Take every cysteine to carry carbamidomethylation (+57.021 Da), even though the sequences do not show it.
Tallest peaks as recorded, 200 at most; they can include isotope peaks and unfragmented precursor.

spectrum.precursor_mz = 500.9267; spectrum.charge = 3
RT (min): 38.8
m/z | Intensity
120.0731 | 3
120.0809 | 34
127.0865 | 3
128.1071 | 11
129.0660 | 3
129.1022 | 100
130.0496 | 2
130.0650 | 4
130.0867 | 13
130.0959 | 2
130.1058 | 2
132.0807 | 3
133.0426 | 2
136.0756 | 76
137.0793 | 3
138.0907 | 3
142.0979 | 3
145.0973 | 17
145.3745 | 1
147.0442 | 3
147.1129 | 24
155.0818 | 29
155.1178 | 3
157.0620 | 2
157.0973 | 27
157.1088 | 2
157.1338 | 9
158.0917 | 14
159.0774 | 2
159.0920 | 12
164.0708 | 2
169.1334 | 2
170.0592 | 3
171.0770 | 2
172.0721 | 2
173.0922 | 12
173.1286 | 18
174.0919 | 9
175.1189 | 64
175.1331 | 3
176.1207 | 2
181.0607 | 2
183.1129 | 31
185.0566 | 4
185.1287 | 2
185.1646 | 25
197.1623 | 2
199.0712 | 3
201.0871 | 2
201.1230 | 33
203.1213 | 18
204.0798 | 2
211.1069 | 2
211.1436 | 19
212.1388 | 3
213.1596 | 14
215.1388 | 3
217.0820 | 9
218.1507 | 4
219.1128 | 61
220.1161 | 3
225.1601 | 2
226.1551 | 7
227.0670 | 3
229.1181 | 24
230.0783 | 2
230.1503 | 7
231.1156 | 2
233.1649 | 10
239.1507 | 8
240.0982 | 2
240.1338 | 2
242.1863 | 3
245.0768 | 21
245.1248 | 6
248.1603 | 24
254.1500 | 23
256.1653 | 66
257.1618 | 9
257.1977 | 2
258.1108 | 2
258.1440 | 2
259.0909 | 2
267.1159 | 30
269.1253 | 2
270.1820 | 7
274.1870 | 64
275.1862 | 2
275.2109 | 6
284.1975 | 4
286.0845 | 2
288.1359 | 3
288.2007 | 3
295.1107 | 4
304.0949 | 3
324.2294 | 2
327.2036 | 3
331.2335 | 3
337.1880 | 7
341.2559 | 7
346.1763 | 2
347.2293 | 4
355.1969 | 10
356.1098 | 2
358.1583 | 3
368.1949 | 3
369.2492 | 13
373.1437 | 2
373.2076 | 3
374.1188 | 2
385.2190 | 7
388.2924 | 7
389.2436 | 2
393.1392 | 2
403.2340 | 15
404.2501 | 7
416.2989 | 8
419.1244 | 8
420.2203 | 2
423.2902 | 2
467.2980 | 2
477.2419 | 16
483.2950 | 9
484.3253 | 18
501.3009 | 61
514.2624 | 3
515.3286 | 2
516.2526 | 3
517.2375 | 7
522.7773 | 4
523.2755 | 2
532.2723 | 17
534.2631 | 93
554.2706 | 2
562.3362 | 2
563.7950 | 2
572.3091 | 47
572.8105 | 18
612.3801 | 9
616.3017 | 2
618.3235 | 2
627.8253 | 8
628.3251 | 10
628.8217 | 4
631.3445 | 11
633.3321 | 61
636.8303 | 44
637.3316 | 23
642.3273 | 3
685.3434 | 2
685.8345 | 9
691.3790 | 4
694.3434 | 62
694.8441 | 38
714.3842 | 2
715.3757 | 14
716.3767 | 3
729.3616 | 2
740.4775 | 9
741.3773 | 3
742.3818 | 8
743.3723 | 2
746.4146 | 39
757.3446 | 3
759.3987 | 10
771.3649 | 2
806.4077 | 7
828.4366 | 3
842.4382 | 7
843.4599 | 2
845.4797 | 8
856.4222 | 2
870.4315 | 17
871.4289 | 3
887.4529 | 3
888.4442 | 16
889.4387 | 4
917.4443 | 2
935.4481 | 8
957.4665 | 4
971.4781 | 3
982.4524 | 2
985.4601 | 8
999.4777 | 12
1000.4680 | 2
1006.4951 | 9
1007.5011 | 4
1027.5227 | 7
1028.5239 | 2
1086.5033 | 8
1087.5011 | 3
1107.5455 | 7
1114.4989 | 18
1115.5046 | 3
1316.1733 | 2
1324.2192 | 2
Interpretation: LN[Deamidated]EVREQVEEVR (99%)
Mods: deamidation on N2 | Formula: C62H105N19O24 | Calculated monoisotopic mass: 1499.7580 Da | Share of listed intensity explained: 28% | Measured neutral mass: 1499.758 Da
Peaks accounted for: 175.1189 y(1); 274.1870 y(2); 403.2340 y(3); 532.2723 y(4); 631.3445 y(5); 759.3987 y(6); 888.4442 y(7); 522.7773 y(8)^2; 572.3091 y(9)^2; 636.8303 y(10)^2; 694.3434 y(11)^2; 229.1181 b(2); 358.1583 b(3); 870.4315 b(7); 157.1088 y(1)-H2O; 158.0917 y(1)-NH3; 257.1618 y(2)-NH3; 385.2190 y(3)-H2O; 514.2624 y(4)-H2O; 1027.5227 y(8)-NH3; 563.7950 y(9)-NH3^2; 627.8253 y(10)-H2O^2; 685.3434 y(11)-H2O^2; 685.8345 y(11)-NH3^2; 211.1069 b(2)-H2O; 201.1230 a(2); 842.4382 a(7); 176.1207 y(1) iso1; 523.2755 y(8)^2 iso1; 572.8105 y(9)^2 iso1; 628.3251 y(10)-H2O^2 iso1; 628.8217 y(10)-H2O^2 iso2; 637.3316 y(10)^2 iso1; 694.8441 y(11)^2 iso1; 871.4289 b(7) iso1; 1028.5239 y(8)-NH3 iso1

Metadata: Enzymatic digestion was performed using trypsin. The measurements were made on Q Exactive.